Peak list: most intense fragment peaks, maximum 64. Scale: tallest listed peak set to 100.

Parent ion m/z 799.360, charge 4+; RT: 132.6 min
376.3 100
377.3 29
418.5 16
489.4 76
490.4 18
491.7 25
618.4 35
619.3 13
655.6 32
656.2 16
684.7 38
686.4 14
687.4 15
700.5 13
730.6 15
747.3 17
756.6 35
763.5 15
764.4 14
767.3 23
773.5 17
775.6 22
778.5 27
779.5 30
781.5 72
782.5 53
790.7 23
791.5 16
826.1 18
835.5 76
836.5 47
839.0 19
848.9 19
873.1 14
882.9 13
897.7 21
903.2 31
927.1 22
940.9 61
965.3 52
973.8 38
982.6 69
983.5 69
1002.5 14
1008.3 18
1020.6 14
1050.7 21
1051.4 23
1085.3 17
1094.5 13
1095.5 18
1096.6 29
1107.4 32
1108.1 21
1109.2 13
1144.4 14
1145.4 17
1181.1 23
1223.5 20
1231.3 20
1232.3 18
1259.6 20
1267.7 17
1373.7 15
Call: (ac)-M(ox)EDSMDMDMSPLRPQNYLFGC(cam)ELK(tmt)
Conf.: 0.50
Other contenders: (ac)-MEDSM(ox)DMDMSPLRPQNYLFGC(cam)ELK(tmt) (0.30); (ac)-MEDSMDM(ox)DMSPLRPQNYLFGC(cam)ELK(tmt) (0.10)
Protein: Nucleophosmin (NPM1, P06748)
Taxon: Homo sapiens
Measured neutral mass: 3193.411 Da
Fragment annotation (first sequence): 376.3 (y1); 489.4 (y2); 618.4 (y3); 778.5 (y4); 835.5 (y5); 418.5 (y5(2+)); 982.6 (y6); 1095.5 (y7); 655.6 (y14(3+)); 684.7 (y15(3+)); 767.3 (b6); 1144.4 (b9); 1231.3 (b10); 1050.7 (b17(2+)); 1107.4 (b18(2+)); 839.0 (b14-H2O(2+)); 377.3 (y1 13C); 490.4 (y2 13C); 619.3 (y3 13C); 836.5 (y5 13C); 1232.3 (b10 13C)

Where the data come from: Taxonomy: Homo sapiens. Sample details: fraction: 5. The digesting enzyme was trypsin. Acquisition: CID on Orbitrap Fusion Lumos. Low-resolution MS/MS; allow 0.5 m/z on fragment masses.